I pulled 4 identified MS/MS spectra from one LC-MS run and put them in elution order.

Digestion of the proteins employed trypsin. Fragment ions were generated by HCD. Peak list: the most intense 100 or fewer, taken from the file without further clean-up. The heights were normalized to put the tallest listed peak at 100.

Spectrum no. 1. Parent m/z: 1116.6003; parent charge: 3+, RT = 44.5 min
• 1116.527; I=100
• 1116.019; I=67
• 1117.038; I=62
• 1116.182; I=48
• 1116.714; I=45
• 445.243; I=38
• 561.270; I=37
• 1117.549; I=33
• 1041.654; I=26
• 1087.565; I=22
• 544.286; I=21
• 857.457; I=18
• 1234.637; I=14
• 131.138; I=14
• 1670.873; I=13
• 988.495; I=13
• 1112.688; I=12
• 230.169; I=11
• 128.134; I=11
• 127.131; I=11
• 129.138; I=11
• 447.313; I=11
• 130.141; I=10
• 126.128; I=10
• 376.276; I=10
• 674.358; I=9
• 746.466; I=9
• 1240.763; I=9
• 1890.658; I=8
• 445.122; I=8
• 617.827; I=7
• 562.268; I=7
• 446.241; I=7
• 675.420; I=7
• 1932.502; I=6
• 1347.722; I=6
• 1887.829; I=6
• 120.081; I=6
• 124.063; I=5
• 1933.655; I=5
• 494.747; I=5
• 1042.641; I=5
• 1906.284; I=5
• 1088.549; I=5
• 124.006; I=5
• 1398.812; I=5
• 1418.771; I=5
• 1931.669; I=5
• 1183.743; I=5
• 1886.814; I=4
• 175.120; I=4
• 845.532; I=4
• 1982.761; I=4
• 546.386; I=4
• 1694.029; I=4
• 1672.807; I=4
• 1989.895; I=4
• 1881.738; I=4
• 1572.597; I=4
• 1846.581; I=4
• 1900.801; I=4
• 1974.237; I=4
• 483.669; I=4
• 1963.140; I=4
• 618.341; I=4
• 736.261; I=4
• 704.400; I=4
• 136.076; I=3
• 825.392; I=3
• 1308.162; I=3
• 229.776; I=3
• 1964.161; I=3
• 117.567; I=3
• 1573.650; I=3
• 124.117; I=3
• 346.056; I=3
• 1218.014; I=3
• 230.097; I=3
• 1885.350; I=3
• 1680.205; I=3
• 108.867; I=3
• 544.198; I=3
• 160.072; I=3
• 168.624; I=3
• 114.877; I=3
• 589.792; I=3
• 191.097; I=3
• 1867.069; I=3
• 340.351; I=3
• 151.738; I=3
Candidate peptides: {"(tmt)-AALEGADMVFIAAGMGGGTGTGAAPVVAEVAK(tmt)": "99%"}
Mods: a TMT 6/10/11-plex tag on the N-terminus and a TMT 6/10/11-plex tag on K32
Fragment ions: 376.276 (y1 +K(tmt)) | 447.313 (y2 +A) | 546.386 (y3 +V) | 675.420 (y4 +E) | 746.466 (y5 +A) | 845.532 (y6 +V) | 1041.654 (y8 +PV) | 1112.688 (y9 +A) | 1183.743 (y10 +A) | 1240.763 (y11 +G) | 1398.812 (y13 +GT) | 857.457 (b7) | 988.495 (b8 +M) | 1087.565 (b9 +V) | 1234.637 (b10 +F) | 1347.722 (b11 +I) | 1418.771 (b12 +A) | 120.081 (immonium F) | 230.169 (cleaved tag) | 126.128 (reporter ion) | 127.131 (reporter ion) | 128.134 (reporter ion) | 129.138 (reporter ion) | 130.141 (reporter ion) | 131.138 (reporter ion)

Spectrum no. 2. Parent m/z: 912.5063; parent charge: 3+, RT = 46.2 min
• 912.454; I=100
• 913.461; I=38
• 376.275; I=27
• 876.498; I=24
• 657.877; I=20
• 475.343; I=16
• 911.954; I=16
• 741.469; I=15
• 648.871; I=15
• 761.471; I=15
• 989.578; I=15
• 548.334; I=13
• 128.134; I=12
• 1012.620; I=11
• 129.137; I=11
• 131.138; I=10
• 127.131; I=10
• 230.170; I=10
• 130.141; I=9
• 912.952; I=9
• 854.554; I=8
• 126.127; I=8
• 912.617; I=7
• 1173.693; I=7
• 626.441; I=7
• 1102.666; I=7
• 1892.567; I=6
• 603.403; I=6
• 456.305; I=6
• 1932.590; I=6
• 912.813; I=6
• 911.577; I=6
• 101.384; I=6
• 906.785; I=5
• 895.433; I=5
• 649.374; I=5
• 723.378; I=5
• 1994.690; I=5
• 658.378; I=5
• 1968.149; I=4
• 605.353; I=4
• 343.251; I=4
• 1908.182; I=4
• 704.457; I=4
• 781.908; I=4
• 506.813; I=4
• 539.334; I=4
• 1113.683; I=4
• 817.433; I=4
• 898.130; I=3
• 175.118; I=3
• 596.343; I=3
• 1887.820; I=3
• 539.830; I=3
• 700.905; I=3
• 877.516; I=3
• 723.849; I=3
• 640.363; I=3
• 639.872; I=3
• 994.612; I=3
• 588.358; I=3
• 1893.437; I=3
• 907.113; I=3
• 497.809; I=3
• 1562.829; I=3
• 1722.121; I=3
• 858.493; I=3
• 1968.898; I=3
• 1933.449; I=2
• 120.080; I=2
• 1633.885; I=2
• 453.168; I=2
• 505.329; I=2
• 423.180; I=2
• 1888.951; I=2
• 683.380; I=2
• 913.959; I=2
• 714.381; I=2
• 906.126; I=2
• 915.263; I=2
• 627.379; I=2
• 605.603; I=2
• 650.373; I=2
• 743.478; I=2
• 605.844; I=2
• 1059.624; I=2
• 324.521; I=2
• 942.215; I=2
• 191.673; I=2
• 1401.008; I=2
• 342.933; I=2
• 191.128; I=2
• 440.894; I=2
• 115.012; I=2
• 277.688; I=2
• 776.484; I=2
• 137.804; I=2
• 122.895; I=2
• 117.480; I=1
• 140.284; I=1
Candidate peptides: {"[+229.1629]-IIGIDLGTTNSC[+45.9877]VAIIDGTQVK[+229.1629]": "90%"}
Fragment ions: 376.275 (y1 +K[+229.1629]) | 475.343 (y2 +V) | 603.403 (y3 +Q) | 704.457 (y4 +T) | 761.471 (y5 +G) | 876.498 (y6 +D) | 989.578 (y7 +I) | 1102.666 (y8 +I) | 1173.693 (y9 +A) | 343.251 (b1 +[+229.1629]-I) | 626.441 (b4 +IGI) | 741.469 (b5 +D) | 854.554 (b6 +L) | 1012.620 (b8 +GT) | 1113.683 (b9 +T) | 1562.829 (b13) | 858.493 (y6-H2O) | 994.612 (b8-H2O) | 230.170 (cleaved tag) | 126.127 (reporter ion) | 127.131 (reporter ion) | 128.134 (reporter ion) | 129.137 (reporter ion) | 130.141 (reporter ion) | 131.138 (reporter ion)

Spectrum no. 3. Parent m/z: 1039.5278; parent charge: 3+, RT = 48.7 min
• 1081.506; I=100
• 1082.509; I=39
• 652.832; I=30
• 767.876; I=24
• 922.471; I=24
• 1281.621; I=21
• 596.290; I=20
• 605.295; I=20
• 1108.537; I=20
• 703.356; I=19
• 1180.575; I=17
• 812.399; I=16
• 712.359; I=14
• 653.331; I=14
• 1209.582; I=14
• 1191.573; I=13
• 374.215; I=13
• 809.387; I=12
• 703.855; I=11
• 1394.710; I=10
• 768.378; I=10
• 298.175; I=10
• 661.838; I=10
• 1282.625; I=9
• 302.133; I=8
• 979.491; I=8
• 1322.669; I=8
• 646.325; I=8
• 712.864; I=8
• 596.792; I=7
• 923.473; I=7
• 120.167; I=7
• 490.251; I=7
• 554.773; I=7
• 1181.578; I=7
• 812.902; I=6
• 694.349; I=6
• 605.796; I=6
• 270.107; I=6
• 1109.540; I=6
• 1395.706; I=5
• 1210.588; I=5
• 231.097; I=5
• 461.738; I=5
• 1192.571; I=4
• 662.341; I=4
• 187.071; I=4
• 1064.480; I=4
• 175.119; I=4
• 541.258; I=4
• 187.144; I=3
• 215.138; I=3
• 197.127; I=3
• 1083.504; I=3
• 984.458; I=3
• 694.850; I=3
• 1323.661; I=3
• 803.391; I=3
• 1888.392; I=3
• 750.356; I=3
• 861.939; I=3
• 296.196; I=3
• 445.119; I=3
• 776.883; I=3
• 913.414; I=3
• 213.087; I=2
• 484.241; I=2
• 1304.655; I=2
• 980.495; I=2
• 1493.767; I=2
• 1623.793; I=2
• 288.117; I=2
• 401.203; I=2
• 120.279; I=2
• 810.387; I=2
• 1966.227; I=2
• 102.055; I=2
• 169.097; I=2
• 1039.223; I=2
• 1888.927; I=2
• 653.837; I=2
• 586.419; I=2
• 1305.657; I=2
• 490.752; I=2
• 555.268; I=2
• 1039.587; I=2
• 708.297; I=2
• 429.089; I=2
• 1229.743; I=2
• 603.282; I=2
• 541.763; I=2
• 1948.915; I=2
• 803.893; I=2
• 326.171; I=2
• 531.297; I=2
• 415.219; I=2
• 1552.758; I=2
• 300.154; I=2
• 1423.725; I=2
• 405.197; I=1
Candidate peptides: {"(tmt)-TAEDYLGETITEAVITVPAYFNDAQR": "99%"}
Mods: a TMT 6/10/11-plex tag on the N-terminus
Fragment ions: 175.119 (y1 +R) | 374.215 (y3 +AQ) | 603.282 (y5 +ND) | 750.356 (y6 +F) | 913.414 (y7 +Y) | 984.458 (y8 +A) | 1081.506 (y9 +P) | 541.258 (y9 2+) | 1180.575 (y10 +V) | 1281.621 (y11 +T) | 1394.710 (y12 +I) | 1493.767 (y13 +V) | 531.297 (b3 +(tmt)-TAE) | 646.325 (b4 +D) | 809.387 (b5 +Y) | 922.471 (b6 +L) | 979.491 (b7 +G) | 1108.537 (b8 +E) | 1209.582 (b9 +T) | 1322.669 (b10 +I) | 1423.725 (b11 +T) | 1552.758 (b12 +E) | 1623.793 (b13 +A) | 1064.480 (y9-NH3) | 1191.573 (b9-H2O) | 1304.655 (b10-H2O) | 169.097 (int. PA) | 187.071 (int. GE) | 187.144 (int. TI-CO) | 197.127 (int. VP) | 213.087 (int. ET-H2O) | 215.138 (int. TI) | 231.097 (int. ET) | 270.107 (int. GET-H2O) | 288.117 (int. GET) | 298.175 (int. TVP) | 300.154 (int. LGE) | 302.133 (int. TEA) | 401.203 (int. LGET) | 415.219 (int. ITEA) | 708.297 (int. PAYFND) | 102.055 (immonium E) | 541.763 (y9 2+ iso1) | 810.387 (b5 iso1) | 923.473 (b6 iso1) | 980.495 (b7 iso1) | 1082.509 (y9 iso1) | 1083.504 (y9 iso2) | 1109.540 (b8 iso1) | 1181.578 (y10 iso1) | 1192.571 (b9-H2O iso1) | 1210.588 (b9 iso1) | 1282.625 (y11 iso1) | 1305.657 (b10-H2O iso1) | 1323.661 (b10 iso1) | 1395.706 (y12 iso1)

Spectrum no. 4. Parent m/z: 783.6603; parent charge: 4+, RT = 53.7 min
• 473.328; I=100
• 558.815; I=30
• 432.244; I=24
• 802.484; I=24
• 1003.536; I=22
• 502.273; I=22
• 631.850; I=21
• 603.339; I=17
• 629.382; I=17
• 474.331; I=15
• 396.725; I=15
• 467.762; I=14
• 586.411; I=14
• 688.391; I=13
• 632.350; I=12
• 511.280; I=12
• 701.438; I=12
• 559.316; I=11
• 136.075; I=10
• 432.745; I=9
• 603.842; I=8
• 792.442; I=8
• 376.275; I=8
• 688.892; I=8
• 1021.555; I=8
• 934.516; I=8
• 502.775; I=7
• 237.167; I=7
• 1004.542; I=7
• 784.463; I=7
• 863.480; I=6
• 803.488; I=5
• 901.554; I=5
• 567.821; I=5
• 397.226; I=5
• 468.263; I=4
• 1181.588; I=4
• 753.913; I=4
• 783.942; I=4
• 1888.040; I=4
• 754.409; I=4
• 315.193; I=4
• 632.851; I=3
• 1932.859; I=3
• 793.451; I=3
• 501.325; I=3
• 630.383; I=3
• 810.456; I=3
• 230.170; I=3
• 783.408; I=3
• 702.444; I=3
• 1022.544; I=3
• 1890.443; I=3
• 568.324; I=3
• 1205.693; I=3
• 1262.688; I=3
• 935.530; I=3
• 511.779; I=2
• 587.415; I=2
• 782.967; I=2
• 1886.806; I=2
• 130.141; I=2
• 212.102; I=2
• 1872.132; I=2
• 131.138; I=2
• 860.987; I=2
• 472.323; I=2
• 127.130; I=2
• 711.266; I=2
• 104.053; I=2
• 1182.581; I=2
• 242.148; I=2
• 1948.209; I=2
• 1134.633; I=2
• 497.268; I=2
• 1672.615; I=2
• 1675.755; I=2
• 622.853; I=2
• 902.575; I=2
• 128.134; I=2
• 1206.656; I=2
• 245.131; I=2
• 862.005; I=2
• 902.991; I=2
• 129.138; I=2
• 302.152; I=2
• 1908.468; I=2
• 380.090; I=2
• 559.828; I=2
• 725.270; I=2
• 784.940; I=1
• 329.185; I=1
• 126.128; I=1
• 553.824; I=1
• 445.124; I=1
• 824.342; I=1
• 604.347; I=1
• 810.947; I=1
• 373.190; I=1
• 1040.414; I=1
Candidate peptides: {"[+229.1629]-SALQYAASIAGLMITTEC[+45.9877]MVTDLPK[+229.1629]": "90%"}
Fragment ions: 376.275 (y1 +K[+229.1629]) | 473.328 (y2 +P) | 237.167 (y2 2+) | 586.411 (y3 +L) | 701.438 (y4 +D) | 802.484 (y5 +T) | 901.554 (y6 +V) | 1181.588 (y8 +C[+45.9877]M) | 501.325 (b3 +[+229.1629]-SAL) | 629.382 (b4 +Q) | 792.442 (b5 +Y) | 863.480 (b6 +A) | 934.516 (b7 +A) | 1021.555 (b8 +S) | 1134.633 (b9 +I) | 1262.688 (b11 +AG) | 1003.536 (b8-H2O) | 242.148 (int. LQ) | 245.131 (int. LM) | 302.152 (int. GLM) | 373.190 (int. AGLM) | 104.053 (immonium M) | 136.075 (immonium Y) | 230.170 (cleaved tag) | 126.128 (reporter ion) | 127.130 (reporter ion) | 128.134 (reporter ion) | 129.138 (reporter ion) | 130.141 (reporter ion) | 131.138 (reporter ion) | 474.331 (y2 iso1) | 587.415 (y3 iso1) | 630.383 (b4 iso1) | 702.444 (y4 iso1) | 793.451 (b5 iso1) | 803.488 (y5 iso1) | 1004.542 (b8-H2O iso1)